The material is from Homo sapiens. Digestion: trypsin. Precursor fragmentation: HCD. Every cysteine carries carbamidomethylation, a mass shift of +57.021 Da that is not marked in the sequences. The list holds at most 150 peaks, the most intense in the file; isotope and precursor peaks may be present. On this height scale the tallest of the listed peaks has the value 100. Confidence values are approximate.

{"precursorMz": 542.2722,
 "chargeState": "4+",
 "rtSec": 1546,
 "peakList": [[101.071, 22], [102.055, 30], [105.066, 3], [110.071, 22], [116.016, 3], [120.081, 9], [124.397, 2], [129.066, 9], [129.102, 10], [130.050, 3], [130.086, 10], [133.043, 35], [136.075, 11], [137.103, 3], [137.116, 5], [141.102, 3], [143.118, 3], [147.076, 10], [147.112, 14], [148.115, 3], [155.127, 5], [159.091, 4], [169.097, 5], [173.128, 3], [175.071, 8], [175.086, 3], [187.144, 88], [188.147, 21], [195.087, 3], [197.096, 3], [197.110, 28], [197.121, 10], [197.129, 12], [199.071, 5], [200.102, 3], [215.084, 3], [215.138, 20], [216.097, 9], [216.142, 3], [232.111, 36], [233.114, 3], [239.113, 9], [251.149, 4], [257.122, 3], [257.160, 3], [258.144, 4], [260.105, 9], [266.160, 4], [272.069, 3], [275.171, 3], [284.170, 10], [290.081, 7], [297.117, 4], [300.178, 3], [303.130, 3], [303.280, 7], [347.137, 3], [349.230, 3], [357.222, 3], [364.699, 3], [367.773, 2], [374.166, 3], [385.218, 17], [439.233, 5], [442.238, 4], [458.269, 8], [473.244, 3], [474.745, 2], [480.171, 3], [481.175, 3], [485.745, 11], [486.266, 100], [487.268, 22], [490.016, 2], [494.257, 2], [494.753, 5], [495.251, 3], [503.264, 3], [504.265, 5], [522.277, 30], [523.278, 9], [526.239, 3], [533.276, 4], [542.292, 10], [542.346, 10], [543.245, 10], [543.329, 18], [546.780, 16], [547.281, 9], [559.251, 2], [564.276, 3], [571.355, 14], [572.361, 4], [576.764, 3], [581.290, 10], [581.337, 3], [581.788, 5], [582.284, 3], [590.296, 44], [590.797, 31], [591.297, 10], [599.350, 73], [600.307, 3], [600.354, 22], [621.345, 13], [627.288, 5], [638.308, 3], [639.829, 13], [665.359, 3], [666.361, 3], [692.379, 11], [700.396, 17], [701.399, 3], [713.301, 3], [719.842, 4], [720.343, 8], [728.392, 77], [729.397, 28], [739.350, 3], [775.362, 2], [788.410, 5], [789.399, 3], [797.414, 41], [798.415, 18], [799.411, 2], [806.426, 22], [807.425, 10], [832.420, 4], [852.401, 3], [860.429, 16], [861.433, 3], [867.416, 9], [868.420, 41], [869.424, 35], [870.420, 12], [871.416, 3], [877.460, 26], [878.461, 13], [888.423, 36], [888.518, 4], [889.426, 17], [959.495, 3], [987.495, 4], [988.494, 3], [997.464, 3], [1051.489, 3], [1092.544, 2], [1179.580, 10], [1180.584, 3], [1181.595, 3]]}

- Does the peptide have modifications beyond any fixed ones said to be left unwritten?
  Modifications to report: none.

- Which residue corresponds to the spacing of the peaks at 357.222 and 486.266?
  The gap amounts to 129.044; the matching residue is glutamate (E) at residue mass 129.043.

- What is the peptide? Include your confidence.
  RVTELECVSSQANAVHTHK (confidence 99%)

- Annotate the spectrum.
  147.11 y1, 284.17 y2, 385.22 y3, 522.28 y4, 621.35 y5, 692.38 y6, 806.43 y7, 877.46 y8, 439.23 y8 2+, 503.26 y9 2+, 1092.54 y10, 546.78 y10 2+, 1179.58 y11, 590.30 y11 2+, 639.83 y12 2+, 719.84 y13 2+, 357.22 b3, 486.27 b4, 599.35 b5, 300.18 b5 2+, 728.39 b6, 364.70 b6 2+, 888.42 b7, 987.50 b8, 129.10 y1-H2O, 130.09 y1-NH3, 266.16 y2-H2O, 504.27 y4-H2O, 788.41 y7-H2O, 789.40 y7-NH3, 860.43 y8-NH3, 494.75 y9-NH3 2+, 775.36 y14-H2O 2+, 120.08 b2-NH3 2+, 581.34 b5-H2O, 458.27 a4, 571.36 a5, 700.40 a6, 959.50 a8, 147.08 int(SS-CO), 175.07 int(SS), 200.10 int(QA), 216.10 int(SQ), 232.11 int(CV-CO), 239.11 int(HT), 257.12 int(ANA), 260.11 int(CV), 272.07 int(EC-H2O), 290.08 int(EC), 303.13 int(SSQ), 347.14 int(CVS), 374.17 int(SSQA), 101.07 imm Q, 102.06 imm E, 110.07 imm H, 133.04 imm C(cam), 148.12 y1 M+1, 233.11 int(CV-CO) M+1, 487.27 b4 M+1, 495.25 y9-NH3 2+ M+1, 523.28 y4 M+1, 547.28 y10 2+ M+1, 572.36 a5 M+1, 590.80 y11 2+ M+1, 591.30 y11 2+ M+2, 600.35 b5 M+1, 701.40 a6 M+1, 729.40 b6 M+1, 807.43 y7 M+1, 861.43 y8-NH3 M+1, 878.46 y8 M+1, 889.43 b7 M+1, 988.49 b8 M+1, 1180.58 y11 M+1, 1181.60 y11 M+2

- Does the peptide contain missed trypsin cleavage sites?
  1 in total, after R1.